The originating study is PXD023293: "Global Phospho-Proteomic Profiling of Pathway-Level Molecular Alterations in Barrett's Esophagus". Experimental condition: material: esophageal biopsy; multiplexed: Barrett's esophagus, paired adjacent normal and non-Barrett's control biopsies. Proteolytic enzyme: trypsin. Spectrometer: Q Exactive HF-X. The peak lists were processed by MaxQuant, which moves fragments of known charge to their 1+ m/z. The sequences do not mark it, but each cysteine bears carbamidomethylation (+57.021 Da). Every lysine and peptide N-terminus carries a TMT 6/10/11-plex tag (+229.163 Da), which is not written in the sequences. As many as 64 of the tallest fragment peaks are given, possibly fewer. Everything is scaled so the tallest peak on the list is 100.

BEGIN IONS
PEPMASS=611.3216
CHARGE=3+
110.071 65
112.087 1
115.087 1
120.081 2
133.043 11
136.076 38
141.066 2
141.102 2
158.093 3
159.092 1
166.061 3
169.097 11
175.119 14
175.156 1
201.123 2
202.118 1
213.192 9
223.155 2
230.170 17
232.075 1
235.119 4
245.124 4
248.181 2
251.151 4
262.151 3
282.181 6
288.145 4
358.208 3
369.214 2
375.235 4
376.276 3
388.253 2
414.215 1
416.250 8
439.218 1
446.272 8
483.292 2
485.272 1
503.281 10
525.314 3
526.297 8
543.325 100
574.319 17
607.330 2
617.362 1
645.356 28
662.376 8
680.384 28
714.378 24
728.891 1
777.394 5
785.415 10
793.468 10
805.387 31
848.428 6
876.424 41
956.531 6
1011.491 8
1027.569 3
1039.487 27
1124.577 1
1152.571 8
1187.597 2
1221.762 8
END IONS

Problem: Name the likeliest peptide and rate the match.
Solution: WSAACAYLHPALSR (confident, 99%)

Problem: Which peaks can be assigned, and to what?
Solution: imm H = 110.071; imm R-NH3 = 112.087; imm C(cam) = 133.043; imm Y = 136.076; int PA-CO = 141.102; y1-NH3 = 158.093; imm W = 159.092; int PA = 169.097; y1 = 175.119; int LS = 201.123; int LH-CO = 223.155; tag ion = 230.170; int AC = 232.075; int HP = 235.119; y2-NH3 = 245.124; int LH = 251.151; y2 = 262.151; int PAL = 282.181; y3-NH3 = 358.208; int PALS = 369.214; y3 = 375.235; a1 = 388.253; int YLH = 414.215; b1 = 416.250; y4 = 446.272; b2-H2O = 485.272; b2 = 503.281; y5-H2O = 525.314; y5-NH3 = 526.297; y5 = 543.325; b3 = 574.319; a4 = 617.362; b4 = 645.356; y6-H2O = 662.376; y6 = 680.384; a5 = 777.394; y7 = 793.468; b5 = 805.387; a6 = 848.428; b6 = 876.424; y8 = 956.531; a7 = 1011.491; y9 = 1027.569; b7 = 1039.487; a8 = 1124.577; b8 = 1152.571; y10 = 1187.597